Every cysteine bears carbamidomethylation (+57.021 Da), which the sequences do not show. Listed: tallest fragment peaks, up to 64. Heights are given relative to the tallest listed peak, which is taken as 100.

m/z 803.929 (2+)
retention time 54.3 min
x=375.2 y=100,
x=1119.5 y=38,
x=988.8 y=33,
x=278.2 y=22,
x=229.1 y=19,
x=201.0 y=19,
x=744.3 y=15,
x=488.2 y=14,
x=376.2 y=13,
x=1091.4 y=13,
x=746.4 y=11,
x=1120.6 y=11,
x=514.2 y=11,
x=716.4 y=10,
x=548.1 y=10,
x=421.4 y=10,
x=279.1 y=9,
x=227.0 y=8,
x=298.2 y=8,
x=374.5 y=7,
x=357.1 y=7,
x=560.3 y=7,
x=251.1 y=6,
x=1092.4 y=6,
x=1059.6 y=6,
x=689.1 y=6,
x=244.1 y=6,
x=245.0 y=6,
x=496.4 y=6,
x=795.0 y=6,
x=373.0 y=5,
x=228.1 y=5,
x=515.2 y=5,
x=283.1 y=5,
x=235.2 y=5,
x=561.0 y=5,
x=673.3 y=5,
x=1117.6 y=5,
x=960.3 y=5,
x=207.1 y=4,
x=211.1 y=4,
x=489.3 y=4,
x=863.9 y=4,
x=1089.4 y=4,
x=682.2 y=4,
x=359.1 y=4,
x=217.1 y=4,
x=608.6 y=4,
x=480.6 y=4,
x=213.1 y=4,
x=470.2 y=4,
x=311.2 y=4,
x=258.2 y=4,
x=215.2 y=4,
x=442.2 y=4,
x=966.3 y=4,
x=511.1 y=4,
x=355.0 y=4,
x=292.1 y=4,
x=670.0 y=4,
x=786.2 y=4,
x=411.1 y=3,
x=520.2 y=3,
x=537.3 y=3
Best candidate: DYLRPVPFMLPMK
Confidence: very high
Monoisotopic mass: 1605.8411 Da; Matched intensity: 54%; From protein: ATP synthase subunit a (atpB, P37813)
Fragment assignments: 278.2: y2, 375.2: y3, 488.2: y4, 1059.6: y9, 746.4: y12²⁺, 548.1: b4, 744.3: b6, 421.4: b7²⁺, 988.8: b8, 1119.5: b9, 357.1: y3-H2O, 251.1: a2, 520.2: a4, 716.4: a6, 376.2: y3 isotope, 489.3: y4 isotope, 1120.6: b9 isotope

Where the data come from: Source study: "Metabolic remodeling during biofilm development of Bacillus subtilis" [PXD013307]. Source organism: Bacillus subtilis subsp. subtilis NCIB 3610 = ATCC 6051 = DSM 10. Sample details: strain: NCIB 3610; material: pellicle biofilm cells; time: 28 h. Proteins were cut into peptides with trypsin. These are HCD spectra. Fragment masses are of low resolution, good to about 0.5 m/z.